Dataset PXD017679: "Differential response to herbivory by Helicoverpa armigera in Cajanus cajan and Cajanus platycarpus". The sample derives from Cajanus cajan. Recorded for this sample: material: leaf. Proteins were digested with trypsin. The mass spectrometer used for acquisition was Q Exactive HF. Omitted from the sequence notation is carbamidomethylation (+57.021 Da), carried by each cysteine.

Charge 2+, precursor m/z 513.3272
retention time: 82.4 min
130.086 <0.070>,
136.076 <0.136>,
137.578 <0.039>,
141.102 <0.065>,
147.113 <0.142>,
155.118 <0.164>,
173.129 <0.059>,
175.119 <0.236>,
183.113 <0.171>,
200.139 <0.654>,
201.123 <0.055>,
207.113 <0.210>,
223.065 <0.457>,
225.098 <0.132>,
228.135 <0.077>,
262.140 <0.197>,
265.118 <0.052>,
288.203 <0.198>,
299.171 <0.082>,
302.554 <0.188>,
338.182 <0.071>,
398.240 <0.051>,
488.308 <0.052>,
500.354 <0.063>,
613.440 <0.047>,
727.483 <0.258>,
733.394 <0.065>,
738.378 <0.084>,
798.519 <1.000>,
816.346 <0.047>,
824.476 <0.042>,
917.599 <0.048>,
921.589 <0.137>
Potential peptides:
  NIANIVLLR, probability 99%
Molecular formula: C46H84N14O12; Mass error: +0.5 ppm; Matched intensity: 50%; Bonds covered: 6 of 8; Source protein: 2,3-bisphosphoglycerate-independent phosphoglycerate mutase 1 (KK1_020741, A0A151UAZ4); Protein positions: 229-237; Taxon: Cajanus cajan; Observed mass: 1024.640 Da; Order not fixed by the main ion series: N1-I2, V6-L7
Peak annotations:
175.119,y1 +R
288.203,y2 +L
500.354,y4 +VL
613.440,y5 +I
727.483,y6 +N
798.519,y7 +A
228.135,b2 +NI
299.171,b3 +A
200.139,a2
398.240,internal-ANIV